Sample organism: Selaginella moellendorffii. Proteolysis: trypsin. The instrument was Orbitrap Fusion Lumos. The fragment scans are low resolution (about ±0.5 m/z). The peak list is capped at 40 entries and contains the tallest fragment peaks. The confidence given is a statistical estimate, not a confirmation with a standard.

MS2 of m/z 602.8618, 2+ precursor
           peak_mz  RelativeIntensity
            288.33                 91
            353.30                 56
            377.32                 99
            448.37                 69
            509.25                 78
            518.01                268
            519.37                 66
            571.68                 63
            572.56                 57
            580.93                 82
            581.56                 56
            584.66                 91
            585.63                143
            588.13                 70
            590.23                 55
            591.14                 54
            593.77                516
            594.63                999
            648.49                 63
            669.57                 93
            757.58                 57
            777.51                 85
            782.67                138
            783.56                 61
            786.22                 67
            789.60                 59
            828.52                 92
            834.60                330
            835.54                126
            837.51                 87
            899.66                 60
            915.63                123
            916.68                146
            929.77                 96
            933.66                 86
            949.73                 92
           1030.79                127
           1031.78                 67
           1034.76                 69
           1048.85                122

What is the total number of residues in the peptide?
Number of residues: 10.

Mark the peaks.
| m/z | ion |
|---|---|
| 949.73 | y8 |
| 1048.85 | y9 |
| 669.57 | b6 |
| 782.67 | b7 |
| 929.77 | b8 |
| 1030.79 | b9 |
| 519.37 | y4-NH3 |
| 593.77 | p-H2O²⁺ |
| 783.56 | b7+i |

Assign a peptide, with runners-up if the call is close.
RVSQVVLFTR
Certainty: near certain
Next best: none in contention

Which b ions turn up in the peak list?
b6, b7, b8 and b9.

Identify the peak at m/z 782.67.
What appears at m/z 782.67 is b7, namely the first 7 residues (RVSQVVL), charge 1+.